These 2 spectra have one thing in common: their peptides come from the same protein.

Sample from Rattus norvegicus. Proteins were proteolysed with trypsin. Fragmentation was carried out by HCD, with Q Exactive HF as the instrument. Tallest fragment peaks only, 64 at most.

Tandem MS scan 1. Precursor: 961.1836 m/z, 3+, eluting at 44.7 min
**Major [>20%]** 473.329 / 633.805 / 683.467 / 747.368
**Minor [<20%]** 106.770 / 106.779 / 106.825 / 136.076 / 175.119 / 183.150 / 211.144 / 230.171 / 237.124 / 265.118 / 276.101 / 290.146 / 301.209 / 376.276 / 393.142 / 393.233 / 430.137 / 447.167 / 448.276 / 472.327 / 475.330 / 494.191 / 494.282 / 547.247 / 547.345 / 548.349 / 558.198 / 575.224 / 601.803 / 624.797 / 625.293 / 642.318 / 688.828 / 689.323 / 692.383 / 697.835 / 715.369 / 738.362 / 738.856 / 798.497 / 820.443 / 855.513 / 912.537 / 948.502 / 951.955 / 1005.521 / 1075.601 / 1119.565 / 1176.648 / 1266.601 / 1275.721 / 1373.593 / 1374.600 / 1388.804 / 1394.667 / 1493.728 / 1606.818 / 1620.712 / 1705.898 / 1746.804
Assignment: [TMT6plex]-YTPTQQGNM[Oxidation]QVLVTYGGDPIPK[TMT6plex]
Probability: 99%
Interpreted peaks: 376.276 y1; 473.329 y2; 683.467 y4; 798.497 y5; 855.513 y6; 912.537 y7; 1075.601 y8; 1176.648 y9; 1275.721 y10; 1388.804 y11; 393.233 b1; 494.282 b2; 692.383 b4; 820.443 b5; 948.502 b6; 1005.521 b7; 1119.565 b8; 1266.601 b9; 1394.667 b10; 1493.728 b11; 1606.818 b12; 183.150 internal PI-CO; 211.144 internal PI; 237.124 internal TY-CO; 265.118 internal TY; 276.101 internal M[Oxidation]Q; 393.142 internal YGGD; 447.167 internal QGNM[Oxidation]; 136.076 imm Y; 230.171 cleaved tag

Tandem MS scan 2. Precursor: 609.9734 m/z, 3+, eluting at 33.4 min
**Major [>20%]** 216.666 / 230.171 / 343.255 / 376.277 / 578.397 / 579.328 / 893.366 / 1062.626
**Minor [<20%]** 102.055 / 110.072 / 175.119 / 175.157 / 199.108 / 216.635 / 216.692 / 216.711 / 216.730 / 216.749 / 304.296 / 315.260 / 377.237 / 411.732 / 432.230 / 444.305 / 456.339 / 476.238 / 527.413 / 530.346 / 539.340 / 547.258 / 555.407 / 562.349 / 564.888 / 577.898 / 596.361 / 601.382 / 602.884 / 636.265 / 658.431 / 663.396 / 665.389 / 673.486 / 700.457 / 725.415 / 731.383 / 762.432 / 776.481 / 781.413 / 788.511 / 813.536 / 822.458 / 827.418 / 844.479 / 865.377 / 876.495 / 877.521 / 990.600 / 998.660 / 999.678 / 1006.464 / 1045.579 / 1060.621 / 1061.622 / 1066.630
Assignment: [TMT6plex]-MDC[Carbamidomethyl]QEIPEGYK[TMT6plex]
Probability: 99%
Interpreted peaks: 376.277 y1; 539.340 y2; 596.361 y3; 822.458 y5; 411.732 y5²⁺; 476.238 b2; 636.265 b3; 893.366 b5; 1006.464 b6; 579.328 y3-NH3; 865.377 a5; 102.055 imm E; 230.171 cleaved tag

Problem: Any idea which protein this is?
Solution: Filamin B (Flnb, A0A0G2JXT8).